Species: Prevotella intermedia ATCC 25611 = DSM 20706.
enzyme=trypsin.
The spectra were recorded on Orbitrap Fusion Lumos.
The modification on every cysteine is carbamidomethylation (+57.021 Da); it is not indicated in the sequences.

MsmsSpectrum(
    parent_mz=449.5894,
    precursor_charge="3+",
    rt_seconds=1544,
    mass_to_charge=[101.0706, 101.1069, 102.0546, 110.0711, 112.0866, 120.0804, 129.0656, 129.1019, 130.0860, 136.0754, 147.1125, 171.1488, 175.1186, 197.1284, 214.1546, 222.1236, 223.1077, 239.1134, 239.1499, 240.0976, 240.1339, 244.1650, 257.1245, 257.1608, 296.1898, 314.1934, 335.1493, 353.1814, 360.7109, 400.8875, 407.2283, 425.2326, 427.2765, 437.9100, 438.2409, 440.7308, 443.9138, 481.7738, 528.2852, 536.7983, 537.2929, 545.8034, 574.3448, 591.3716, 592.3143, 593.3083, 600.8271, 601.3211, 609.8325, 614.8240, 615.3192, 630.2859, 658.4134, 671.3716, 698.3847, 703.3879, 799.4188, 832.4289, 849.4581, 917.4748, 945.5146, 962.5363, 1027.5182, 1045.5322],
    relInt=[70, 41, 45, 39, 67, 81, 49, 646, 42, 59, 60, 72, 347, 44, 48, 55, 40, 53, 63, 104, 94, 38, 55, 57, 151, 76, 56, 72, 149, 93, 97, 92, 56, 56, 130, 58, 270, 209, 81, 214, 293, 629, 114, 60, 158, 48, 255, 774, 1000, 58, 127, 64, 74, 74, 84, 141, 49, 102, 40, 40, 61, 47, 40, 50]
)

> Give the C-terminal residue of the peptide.
Arginine (R)

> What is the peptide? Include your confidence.
  KQQLEEFIRR 99%

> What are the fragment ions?
609.8325,y9 2+
601.3211,y9-NH3 2+
545.8034,y8 2+
175.1186,y1
537.2929,y8-NH3 2+
443.9138,parent-NH3 3+
600.8271,y9-H2O 2+
536.7983,y8-H2O 2+
481.7738,y7 2+
296.1898,y4 2+
360.7109,y5 2+
703.3879,y5-NH3
574.3448,y4-NH3
832.4289,y6-NH3
240.1339,b2-NH3
425.2326,y6 2+
120.0804,b2-H2O 2+
314.1934,y2-NH3
101.0706,imm(Q)
112.0866,imm(R-NH3)
239.1499,b2-H2O
945.5146,y7-NH3
591.3716,y4
257.1608,b2
427.2765,y3-NH3
257.1245,internal QQ
962.5363,y7
102.0546,imm(E)
101.1069,a1
849.4581,y6

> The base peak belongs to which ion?
m/z 609.8325 corresponds to y9 2+, i.e. the last 9 residues (QQLEEFIRR), charge 2+.

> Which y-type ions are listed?
y1, y4, y5, y6, y7, y8 and y9.

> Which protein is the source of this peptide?
Probable ATP-binding protein YbiT (CTM46_06335, A0A2D3LKL1), residues 264 to 273 (other genes whose proteins hold it: 12).

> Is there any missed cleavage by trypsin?
Yes, 2: after K1 and R9.